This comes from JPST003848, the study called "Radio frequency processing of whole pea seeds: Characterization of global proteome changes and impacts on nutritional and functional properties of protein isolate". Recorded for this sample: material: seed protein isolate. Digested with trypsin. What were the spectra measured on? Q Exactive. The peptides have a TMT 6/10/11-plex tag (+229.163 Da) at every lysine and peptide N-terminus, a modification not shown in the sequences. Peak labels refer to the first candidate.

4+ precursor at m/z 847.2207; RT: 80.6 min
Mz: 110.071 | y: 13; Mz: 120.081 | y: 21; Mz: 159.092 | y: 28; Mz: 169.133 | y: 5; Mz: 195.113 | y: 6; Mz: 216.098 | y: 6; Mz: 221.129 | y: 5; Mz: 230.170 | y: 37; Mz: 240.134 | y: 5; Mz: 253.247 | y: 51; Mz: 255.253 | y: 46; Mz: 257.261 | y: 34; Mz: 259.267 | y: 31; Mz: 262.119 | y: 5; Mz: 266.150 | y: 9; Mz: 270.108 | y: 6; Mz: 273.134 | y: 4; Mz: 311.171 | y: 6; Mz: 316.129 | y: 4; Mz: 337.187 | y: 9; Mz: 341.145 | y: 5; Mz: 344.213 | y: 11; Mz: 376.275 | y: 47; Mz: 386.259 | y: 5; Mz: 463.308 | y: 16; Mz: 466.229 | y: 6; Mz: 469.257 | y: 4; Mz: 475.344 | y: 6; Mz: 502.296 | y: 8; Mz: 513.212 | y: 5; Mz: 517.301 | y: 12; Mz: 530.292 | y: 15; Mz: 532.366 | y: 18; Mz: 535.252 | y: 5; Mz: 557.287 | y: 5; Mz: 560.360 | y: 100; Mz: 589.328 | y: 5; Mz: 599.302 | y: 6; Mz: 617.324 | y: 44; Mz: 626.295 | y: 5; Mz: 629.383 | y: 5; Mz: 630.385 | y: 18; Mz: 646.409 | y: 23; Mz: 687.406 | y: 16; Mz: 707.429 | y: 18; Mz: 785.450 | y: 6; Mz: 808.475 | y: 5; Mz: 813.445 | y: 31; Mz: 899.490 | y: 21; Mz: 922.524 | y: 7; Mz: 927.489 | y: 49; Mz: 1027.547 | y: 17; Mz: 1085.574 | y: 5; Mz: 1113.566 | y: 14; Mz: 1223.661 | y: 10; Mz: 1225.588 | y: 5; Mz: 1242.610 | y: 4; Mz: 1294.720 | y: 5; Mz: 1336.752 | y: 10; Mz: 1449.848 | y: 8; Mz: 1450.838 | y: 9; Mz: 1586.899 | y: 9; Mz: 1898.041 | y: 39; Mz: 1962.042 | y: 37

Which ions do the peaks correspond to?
{"y1": 376.275, "b16-CH4SO": 1898.041, "whole tag": 230.170, "b16": 1962.042, "y4": 646.409, "b7": 899.490, "y3": 532.366, "b4": 630.385, "b8": 1027.547, "b5": 687.406, "imm. H": 110.071, "b3": 517.301, "b10": 1223.661, "b11": 1336.752, "b13": 1586.899, "PPAA internal": 337.187, "PPA internal": 266.150, "y2": 475.344, "GPD internal": 270.108, "PPAAE internal": 466.229, "y4-NH3": 629.383, "y11-NH3": 1294.720, "b2": 386.259, "HM[Oxidation]LD internal": 513.212, "PAA internal": 240.134, "PDQ internal": 341.145}

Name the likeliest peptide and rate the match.
GVMLGPDQPVILHM[Oxidation]LDIPPAAESLNGVK
Assignment confidence: near certain
Probable second peptide in the scan: NWSPVNWEETFNTFPSK/3 at m/z 847.77, with y2 463.308, b2 530.292, y3 560.360, b3 617.324, y4 707.429, y5 808.475, b5 813.445, y6 922.524, b6 927.489, b7 1113.566, b8 1242.610